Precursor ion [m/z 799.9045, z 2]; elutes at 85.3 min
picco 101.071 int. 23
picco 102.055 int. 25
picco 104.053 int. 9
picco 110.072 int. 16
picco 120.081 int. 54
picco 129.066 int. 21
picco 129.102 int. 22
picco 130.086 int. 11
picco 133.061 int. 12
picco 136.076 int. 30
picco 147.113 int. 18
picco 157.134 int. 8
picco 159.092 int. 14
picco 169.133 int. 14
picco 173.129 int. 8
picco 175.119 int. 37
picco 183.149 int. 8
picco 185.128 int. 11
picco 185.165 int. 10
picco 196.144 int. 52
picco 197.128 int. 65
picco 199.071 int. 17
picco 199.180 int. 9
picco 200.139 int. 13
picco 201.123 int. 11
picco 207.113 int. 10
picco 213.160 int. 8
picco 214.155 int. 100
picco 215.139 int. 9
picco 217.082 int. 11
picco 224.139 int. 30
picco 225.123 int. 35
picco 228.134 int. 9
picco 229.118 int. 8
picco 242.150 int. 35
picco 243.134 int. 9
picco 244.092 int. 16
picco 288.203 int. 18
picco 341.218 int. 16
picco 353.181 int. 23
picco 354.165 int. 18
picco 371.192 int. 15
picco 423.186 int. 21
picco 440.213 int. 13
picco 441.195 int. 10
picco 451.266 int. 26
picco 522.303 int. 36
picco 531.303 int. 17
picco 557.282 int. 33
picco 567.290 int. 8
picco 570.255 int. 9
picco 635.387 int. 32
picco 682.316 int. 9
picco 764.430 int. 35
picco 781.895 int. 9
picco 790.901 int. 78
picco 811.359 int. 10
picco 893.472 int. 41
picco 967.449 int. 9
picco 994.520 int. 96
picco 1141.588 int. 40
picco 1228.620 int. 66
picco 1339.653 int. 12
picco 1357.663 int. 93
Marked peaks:
y1 +R	175.119
y2 +L	288.203
y3 +Y	451.266
y4 +A	522.303
y5 +L	635.387
y6 +E	764.430
y7 +E	893.472
y8 +T	994.520
y9 +F	1141.588
y10 +S	1228.620
y11 +E	1357.663
b2 +QI	242.150
b3 +E	371.192
y11-H2O	1339.653
b2-H2O	224.139
b2-NH3	225.123
b3-H2O	353.181
b3-NH3	354.165
b4-H2O	440.213
b4-NH3	441.195
a1	101.071
a2	214.155
precursor-H2O++	790.901
int. LA-CO	157.134
int. LA	185.128
int. ES-H2O	199.071
int. IE-CO	215.139
int. ES	217.082
int. IE	243.134
E immonium	102.055
F immonium	120.081
Y immonium	136.076
Likeliest peptide: QIESFTEELAYLR [0.99]
Modified residues: none
Formula: C72H111N17O24
Calculated monoisotopic mass: 1597.7988 Da
Matched intensity: 68%
Cleavages seen: 11 of 12
Protein match: Keratin, type I cytoskeletal 24 (KRT24, Q2M2I5)
Precursor neutral mass: 1597.794 Da
Residues the ladder does not order: Q1-I2

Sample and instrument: Sample species: Homo sapiens. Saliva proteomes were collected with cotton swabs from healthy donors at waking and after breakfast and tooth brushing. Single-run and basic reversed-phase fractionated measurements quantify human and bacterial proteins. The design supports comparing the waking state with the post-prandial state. Fragmentation was done with HCD.